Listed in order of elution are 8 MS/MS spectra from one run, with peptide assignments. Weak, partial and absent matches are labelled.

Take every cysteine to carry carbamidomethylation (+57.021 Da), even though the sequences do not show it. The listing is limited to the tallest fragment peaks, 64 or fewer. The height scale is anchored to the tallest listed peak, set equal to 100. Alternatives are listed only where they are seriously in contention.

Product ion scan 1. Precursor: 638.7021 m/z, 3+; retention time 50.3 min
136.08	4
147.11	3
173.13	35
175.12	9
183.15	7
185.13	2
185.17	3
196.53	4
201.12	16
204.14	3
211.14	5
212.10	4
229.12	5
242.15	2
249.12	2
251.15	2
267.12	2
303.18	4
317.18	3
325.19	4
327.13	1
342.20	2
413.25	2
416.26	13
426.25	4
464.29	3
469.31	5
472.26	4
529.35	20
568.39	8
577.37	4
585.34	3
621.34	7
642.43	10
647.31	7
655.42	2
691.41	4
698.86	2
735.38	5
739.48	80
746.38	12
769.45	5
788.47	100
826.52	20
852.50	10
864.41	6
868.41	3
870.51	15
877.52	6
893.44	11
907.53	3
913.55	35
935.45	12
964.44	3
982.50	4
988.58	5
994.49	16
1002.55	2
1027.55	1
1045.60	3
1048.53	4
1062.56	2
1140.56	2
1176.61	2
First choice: KQIVVSGGTMSSPLILQR - 99%
Formula: C83H148N24O25S | Source protein: Glucose-methanol-choline oxidoreductase N-terminal domain-containing protein (SMACR_06860, A0A8S8Z9Q7) | Measured neutral mass: 1913.084 Da
Interpreted peaks:
| m/z | ion |
|---|---|
| 175.12 | y1 |
| 183.15 | internal-PL-CO |
| 211.14 | internal-PL |
| 242.15 | internal-QI |
| 303.18 | y2 |
| 416.26 | y3 |
| 469.31 | b4 |
| 529.35 | y4 |
| 568.39 | b5 |
| 621.34 | y12-H2O^2+ |
| 642.43 | y5 |
| 655.42 | b6 |
| 739.48 | y6 |
| 769.45 | b8 |
| 826.52 | y7 |
| 852.50 | b9-H2O |
| 870.51 | b9 |
| 913.55 | y8 |
| 1027.55 | y9-NH3 |

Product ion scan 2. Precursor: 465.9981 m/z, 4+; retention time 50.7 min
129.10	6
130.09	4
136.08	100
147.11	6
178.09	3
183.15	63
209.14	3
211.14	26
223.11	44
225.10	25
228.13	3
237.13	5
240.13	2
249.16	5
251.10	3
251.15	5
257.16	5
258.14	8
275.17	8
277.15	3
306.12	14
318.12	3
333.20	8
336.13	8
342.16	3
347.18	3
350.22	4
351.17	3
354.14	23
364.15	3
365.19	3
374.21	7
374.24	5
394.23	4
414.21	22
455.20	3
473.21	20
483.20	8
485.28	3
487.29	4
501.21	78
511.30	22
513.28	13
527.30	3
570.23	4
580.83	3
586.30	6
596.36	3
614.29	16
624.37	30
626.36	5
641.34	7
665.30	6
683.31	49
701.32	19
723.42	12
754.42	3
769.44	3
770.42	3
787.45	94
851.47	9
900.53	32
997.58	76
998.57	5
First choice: HSEFISYPIYLHVQK - 99%
Formula: C89H129N21O23 | Source protein: Histidine kinase/HSP90-like ATPase domain-containing protein (SMACR_04445, A0A8S8ZWW4) | Measured neutral mass: 1859.963 Da
Interpreted peaks:
| m/z | ion |
|---|---|
| 129.10 | y1-H2O |
| 130.09 | y1-NH3 |
| 136.08 | Imm-Y |
| 147.11 | y1 |
| 183.15 | internal-PI-CO |
| 209.14 | internal-HV-CO |
| 211.14 | internal-PI |
| 223.11 | internal-SY-CO |
| 225.10 | b2 |
| 228.13 | internal-VQ |
| 237.13 | internal-HV |
| 249.16 | internal-IY-CO |
| 251.10 | internal-SY |
| 251.15 | internal-LH |
| 257.16 | y2-H2O |
| 258.14 | y2-NH3 |
| 275.17 | y2 |
| 277.15 | internal-IY |
| 333.20 | y8^3+ |
| 336.13 | b3-H2O |
| 342.16 | b6-H2O^2+ |
| 350.22 | internal-LHV |
| 351.17 | b6^2+ |
| 354.14 | b3 |
| 364.15 | internal-SEF |
| 365.19 | internal-HVQ |
| 374.21 | internal-YPI |
| 394.23 | y6^2+ |
| 414.21 | internal-YLH |
| 473.21 | a4 |
| 483.20 | b4-H2O |
| 487.29 | internal-PIYL |
| 501.21 | b4 |
| 511.30 | y4 |
| 513.28 | internal-YLHV |
| 527.30 | internal-IYLH |
| 580.83 | y9^2+ |
| 586.30 | a5 |
| 614.29 | b5 |
| 683.31 | b6-H2O |
| 701.32 | b6 |
| 723.42 | internal-PIYLHV |
| 754.42 | y12^2+ |
| 770.42 | y6-NH3 |
| 787.45 | y6 |
| 900.53 | y7 |
| 997.58 | y8 |

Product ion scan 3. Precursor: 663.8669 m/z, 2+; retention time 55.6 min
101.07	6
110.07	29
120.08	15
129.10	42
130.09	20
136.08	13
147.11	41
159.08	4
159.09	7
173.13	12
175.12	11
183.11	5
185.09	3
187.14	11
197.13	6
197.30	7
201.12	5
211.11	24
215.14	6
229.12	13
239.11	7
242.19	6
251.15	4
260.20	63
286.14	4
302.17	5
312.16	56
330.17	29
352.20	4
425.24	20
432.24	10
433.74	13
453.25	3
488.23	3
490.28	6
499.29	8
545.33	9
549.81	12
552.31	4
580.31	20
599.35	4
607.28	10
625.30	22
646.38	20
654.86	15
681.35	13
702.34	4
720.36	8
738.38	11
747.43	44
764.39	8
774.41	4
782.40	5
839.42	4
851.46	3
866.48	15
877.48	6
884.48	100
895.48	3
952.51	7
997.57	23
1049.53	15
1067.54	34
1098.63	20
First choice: [+42.0106]-SVTLHTTLGDLK - 99%
Formula: C58H99N15O20 | Source protein: Peptidyl-prolyl cis-trans isomerase-like 3 (SMACR_06252, A0A8S8ZBW8) | Measured neutral mass: 1325.719 Da
Interpreted peaks:
| m/z | ion |
|---|---|
| 110.07 | Imm-H |
| 129.10 | y1-H2O |
| 130.09 | y1-NH3 |
| 147.11 | y1 |
| 187.14 | internal-TL-CO |
| 197.13 | internal-TL-H2O |
| 201.12 | a2 |
| 211.11 | b2-H2O |
| 215.14 | internal-TL |
| 229.12 | b2 |
| 239.11 | internal-HT |
| 242.19 | y2-H2O |
| 251.15 | internal-LH |
| 260.20 | y2 |
| 286.14 | internal-LGD |
| 302.17 | a3 |
| 312.16 | b3-H2O |
| 330.17 | b3 |
| 352.20 | internal-TLH |
| 425.24 | b4-H2O |
| 432.24 | y4 |
| 433.74 | y8-H2O^2+ |
| 453.25 | internal-TLHT |
| 490.28 | y9-H2O^2+ |
| 499.29 | y9^2+ |
| 545.33 | y5 |
| 549.81 | y10^2+ |
| 580.31 | b5 |
| 599.35 | y11^2+ |
| 646.38 | y6 |
| 654.86 | prec-H2O^2+ |
| 681.35 | b6 |
| 747.43 | y7 |
| 764.39 | b7-H2O |
| 782.40 | b7 |
| 866.48 | y8-H2O |
| 877.48 | b8-H2O |
| 884.48 | y8 |
| 895.48 | b8 |
| 952.51 | b9 |
| 997.57 | y9 |
| 1049.53 | b10-H2O |
| 1067.54 | b10 |

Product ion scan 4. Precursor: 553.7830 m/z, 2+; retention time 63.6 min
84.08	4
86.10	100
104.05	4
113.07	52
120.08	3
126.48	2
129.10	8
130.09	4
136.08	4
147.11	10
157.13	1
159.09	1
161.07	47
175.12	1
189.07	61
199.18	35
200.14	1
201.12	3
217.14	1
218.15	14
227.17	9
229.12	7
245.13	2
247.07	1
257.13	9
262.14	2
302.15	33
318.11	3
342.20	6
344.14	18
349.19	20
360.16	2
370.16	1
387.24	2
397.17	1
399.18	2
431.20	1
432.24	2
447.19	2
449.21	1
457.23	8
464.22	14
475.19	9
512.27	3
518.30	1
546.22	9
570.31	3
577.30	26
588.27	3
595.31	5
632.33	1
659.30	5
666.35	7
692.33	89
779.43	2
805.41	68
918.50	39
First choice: GMLIDLDMAK - 99%
Formula: C47H83N11O15S2 | Source protein: EKC/KEOPS complex subunit BUD32 (SMACR_07583, A0A8S8ZHZ3) | Measured neutral mass: 1105.551 Da
Interpreted peaks:
| m/z | ion |
|---|---|
| 84.08 | Imm-K-NH3 |
| 86.10 | Imm-L/I |
| 104.05 | Imm-M |
| 129.10 | y1-H2O |
| 130.09 | y1-NH3 |
| 147.11 | y1 |
| 161.07 | a2 |
| 189.07 | b2 |
| 199.18 | internal-LI-CO |
| 200.14 | y2-H2O |
| 201.12 | y2-NH3 |
| 217.14 | internal-ML-CO |
| 218.15 | y2 |
| 227.17 | internal-LI |
| 229.12 | internal-ID |
| 245.13 | internal-ML |
| 247.07 | internal-DM |
| 302.15 | b3 |
| 318.11 | internal-DMA |
| 342.20 | internal-LID |
| 344.14 | internal-DLD |
| 349.19 | y3 |
| 360.16 | internal-LDM |
| 431.20 | internal-LDMA |
| 447.19 | y4-NH3 |
| 457.23 | internal-IDLD |
| 464.22 | y4 |
| 475.19 | internal-DLDM |
| 577.30 | y5 |
| 692.33 | y6 |
| 805.41 | y7 |
| 918.50 | y8 |

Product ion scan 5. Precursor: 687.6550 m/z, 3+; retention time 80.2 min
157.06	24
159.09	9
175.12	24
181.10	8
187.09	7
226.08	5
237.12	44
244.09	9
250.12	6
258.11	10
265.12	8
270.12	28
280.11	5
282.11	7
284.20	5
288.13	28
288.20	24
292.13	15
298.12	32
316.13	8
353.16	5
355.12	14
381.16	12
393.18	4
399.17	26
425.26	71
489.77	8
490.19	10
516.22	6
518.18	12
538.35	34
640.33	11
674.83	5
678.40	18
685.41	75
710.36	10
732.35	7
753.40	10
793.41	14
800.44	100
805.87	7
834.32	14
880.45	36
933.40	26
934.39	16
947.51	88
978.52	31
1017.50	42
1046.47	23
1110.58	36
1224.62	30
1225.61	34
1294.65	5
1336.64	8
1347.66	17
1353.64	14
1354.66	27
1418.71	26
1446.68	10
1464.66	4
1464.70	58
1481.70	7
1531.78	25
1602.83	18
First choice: EWTYQENYFDFIHLR - 50% or EWTYQENYFDFIHIR - 50%
The sequence fits with Ile and with Leu.
Measured neutral mass: 2059.943 Da
Interpreted peaks for the first candidate:
| m/z | ion |
|---|---|
| 159.09 | Imm-W |
| 175.12 | y1 |
| 226.08 | internal-EN-H2O |
| 237.12 | internal-TY-CO |
| 244.09 | internal-EN |
| 258.11 | internal-QE |
| 265.12 | internal-TY |
| 288.13 | a2 |
| 288.20 | y2 |
| 292.13 | internal-YQ |
| 298.12 | b2-H2O |
| 316.13 | b2 |
| 393.18 | internal-TYQ |
| 399.17 | b3-H2O |
| 425.26 | y3 |
| 538.35 | y4 |
| 685.41 | y5 |
| 732.35 | y11-H2O^2+ |
| 800.44 | y6 |
| 947.51 | y7 |
| 1110.58 | y8 |
| 1224.62 | y9 |
| 1225.61 | y9 isotope |
| 1336.64 | y10-NH3 |
| 1464.70 | y11-NH3 |
| 1481.70 | y11 |

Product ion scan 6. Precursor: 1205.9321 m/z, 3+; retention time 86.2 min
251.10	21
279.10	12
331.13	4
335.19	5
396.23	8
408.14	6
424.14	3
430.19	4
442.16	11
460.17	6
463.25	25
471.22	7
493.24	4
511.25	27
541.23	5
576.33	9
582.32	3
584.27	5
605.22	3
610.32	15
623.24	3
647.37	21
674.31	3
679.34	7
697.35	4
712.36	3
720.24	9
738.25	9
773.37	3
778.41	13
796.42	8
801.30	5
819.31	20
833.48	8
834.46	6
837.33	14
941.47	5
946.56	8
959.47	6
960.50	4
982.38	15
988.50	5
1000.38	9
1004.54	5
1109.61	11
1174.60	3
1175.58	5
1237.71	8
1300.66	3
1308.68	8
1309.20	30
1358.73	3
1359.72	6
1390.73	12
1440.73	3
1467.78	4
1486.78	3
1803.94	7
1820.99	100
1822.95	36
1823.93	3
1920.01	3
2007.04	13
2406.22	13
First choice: DYEGTGDVYPLGQDVSVPGSLNDKYLSVAIGASTK - 99%
Formula: C159H247N39O57 | Source protein: APP protein (app, Q50JB7) | Measured neutral mass: 3614.774 Da
Interpreted peaks:
| m/z | ion |
|---|---|
| 251.10 | a2 |
| 279.10 | b2 |
| 331.13 | internal-GTGD |
| 335.19 | y3 |
| 396.23 | internal-PLGQ |
| 408.14 | b3 |
| 430.19 | internal-QDVS |
| 463.25 | y5 |
| 511.25 | internal-PLGQD |
| 576.33 | y6 |
| 584.27 | internal-PGSLND |
| 605.22 | b6-H2O |
| 610.32 | internal-PLGQDV |
| 623.24 | b6 |
| 647.37 | y7 |
| 720.24 | b7-H2O |
| 738.25 | b7 |
| 819.31 | b8-H2O |
| 833.48 | y9 |
| 837.33 | b8 |
| 946.56 | y10 |
| 982.38 | b9-H2O |
| 1000.38 | b9 |
| 1109.61 | y11 |
| 1237.71 | y12 |
| 1308.68 | y26^2+ |
| 1803.94 | y18-NH3 |
| 1820.99 | y18 |
| 1920.01 | y19 |
| 2007.04 | y20 |
| 2406.22 | y24 |

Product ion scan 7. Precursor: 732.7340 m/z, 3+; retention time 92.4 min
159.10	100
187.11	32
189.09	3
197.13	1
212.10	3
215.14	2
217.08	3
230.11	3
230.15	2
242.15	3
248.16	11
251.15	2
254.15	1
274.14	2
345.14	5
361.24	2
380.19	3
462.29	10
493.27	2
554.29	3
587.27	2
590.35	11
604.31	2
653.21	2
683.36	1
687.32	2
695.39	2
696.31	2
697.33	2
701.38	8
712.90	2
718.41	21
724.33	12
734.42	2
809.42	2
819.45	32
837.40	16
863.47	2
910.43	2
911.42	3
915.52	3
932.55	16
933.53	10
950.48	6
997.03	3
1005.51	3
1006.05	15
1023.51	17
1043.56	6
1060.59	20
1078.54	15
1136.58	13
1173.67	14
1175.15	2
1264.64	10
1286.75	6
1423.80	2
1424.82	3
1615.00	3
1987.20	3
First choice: SVSEQLEHLLQLTQQTLTK - 99%
Formula: C95H162N26O33 | Source protein: Galactokinase (SMACR_03772, A0A8S8ZGU7) | Measured neutral mass: 2195.180 Da
Interpreted peaks:
| m/z | ion |
|---|---|
| 187.11 | b2 |
| 189.09 | internal-SE-CO |
| 197.13 | internal-LT-H2O |
| 212.10 | internal-TQ-H2O |
| 215.14 | internal-LT |
| 217.08 | internal-SE |
| 230.11 | internal-TQ |
| 230.15 | y2-H2O |
| 242.15 | internal-QL |
| 248.16 | y2 |
| 251.15 | internal-HL |
| 274.14 | b3 |
| 345.14 | internal-SEQ |
| 361.24 | y3 |
| 462.29 | y4 |
| 590.35 | y5 |
| 701.38 | y6-NH3 |
| 718.41 | y6 |
| 819.45 | y7 |
| 910.43 | b8 |
| 915.52 | y8-NH3 |
| 932.55 | y8 |
| 997.03 | y17-NH3^2+ |
| 1005.51 | b9-H2O |
| 1023.51 | b9 |
| 1043.56 | y9-NH3 |
| 1060.59 | y9 |
| 1136.58 | b10 |
| 1173.67 | y10 |
| 1264.64 | b11 |
| 1286.75 | y11 |
| 1423.80 | y12 |

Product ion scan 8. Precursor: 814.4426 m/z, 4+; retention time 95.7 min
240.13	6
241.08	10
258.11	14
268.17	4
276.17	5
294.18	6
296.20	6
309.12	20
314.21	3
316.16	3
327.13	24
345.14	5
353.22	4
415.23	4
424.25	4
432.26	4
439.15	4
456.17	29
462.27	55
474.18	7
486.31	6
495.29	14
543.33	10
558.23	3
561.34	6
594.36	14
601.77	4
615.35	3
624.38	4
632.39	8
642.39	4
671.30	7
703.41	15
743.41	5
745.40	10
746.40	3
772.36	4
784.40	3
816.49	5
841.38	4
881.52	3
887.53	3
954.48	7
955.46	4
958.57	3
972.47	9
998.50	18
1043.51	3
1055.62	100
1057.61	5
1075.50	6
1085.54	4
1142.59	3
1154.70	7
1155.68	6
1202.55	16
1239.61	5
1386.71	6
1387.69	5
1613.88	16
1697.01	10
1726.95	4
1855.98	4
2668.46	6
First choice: ESQEIGSEFHLTSLPLGFKVPAALAAVPAFK - 90%
Formula: C152H236N36O43 | Source protein: Uncharacterized protein (SMACR_05570, A0A8S8ZFM4) | Measured neutral mass: 3253.741 Da
Interpreted peaks:
| m/z | ion |
|---|---|
| 240.13 | internal-PAA |
| 258.11 | internal-QE |
| 268.17 | internal-PLG |
| 276.17 | y2-H2O |
| 294.18 | y2 |
| 316.16 | internal-PAF |
| 327.13 | b3-H2O |
| 345.14 | b3 |
| 353.22 | internal-PAAL |
| 415.23 | internal-PLGF |
| 424.25 | internal-PAALA |
| 432.26 | internal-GFKV |
| 456.17 | b4-H2O |
| 462.27 | y4 |
| 474.18 | b4 |
| 495.29 | internal-PAALAA |
| 543.33 | internal-PLGFK |
| 561.34 | y5 |
| 615.35 | y6-NH3 |
| 632.39 | y6 |
| 671.30 | b12-NH3^2+ |
| 703.41 | y7 |
| 816.49 | y8 |
| 887.53 | y9 |
| 958.57 | y10 |
| 1055.62 | y11 |
| 1154.70 | y12 |
| 1697.01 | y17 |
| 2668.46 | y26 |

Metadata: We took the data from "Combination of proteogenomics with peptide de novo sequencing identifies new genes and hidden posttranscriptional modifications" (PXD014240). The sample was sourced from Sordaria macrospora. The sample: strain: R19027 (wild type); genotype: wild type; genome: PRJNA391581; material: mycelium; time: 7 days; medium: BMM liquid medium; method: trypsin digestion, pH 8. Digestion of the proteins employed trypsin.